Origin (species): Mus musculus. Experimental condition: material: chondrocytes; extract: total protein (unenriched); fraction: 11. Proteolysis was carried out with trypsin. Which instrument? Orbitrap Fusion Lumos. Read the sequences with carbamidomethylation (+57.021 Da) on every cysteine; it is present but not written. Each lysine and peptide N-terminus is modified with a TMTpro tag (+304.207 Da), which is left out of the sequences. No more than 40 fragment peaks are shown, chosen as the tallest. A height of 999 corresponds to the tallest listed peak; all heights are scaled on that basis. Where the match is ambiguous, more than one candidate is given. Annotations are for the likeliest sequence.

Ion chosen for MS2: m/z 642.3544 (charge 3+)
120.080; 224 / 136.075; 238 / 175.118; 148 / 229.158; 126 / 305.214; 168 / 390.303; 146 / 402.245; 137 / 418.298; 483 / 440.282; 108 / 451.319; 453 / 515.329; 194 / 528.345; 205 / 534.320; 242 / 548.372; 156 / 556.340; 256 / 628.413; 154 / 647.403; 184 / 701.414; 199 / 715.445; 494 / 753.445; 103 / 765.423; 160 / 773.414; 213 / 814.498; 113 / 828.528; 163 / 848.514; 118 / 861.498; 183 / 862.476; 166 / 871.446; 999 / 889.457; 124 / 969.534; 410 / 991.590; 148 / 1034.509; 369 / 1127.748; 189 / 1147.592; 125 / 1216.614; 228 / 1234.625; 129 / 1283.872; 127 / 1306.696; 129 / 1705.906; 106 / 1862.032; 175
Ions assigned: {"120.080": "Imm-F", "136.075": "Imm-Y", "305.214": "whole tag", "451.319": "y1", "753.445": "b4", "765.423": "y4", "862.476": "y5"}
Peptide matches:
1. TLSFYFPPCGK | 85%
PTMs: only the fixed ones
Chemical formula: C79[13C]14H139N15[15N]4O22S
Calculated mass: 1924.0414 Da
Intensity explained: 17%
Protein: ATP-binding cassette sub-family F member 2 (Abcf2, Q99LE6)
Protein positions: 385-395
Protein's organism: Mus musculus
Measured neutral mass: 1924.041 Da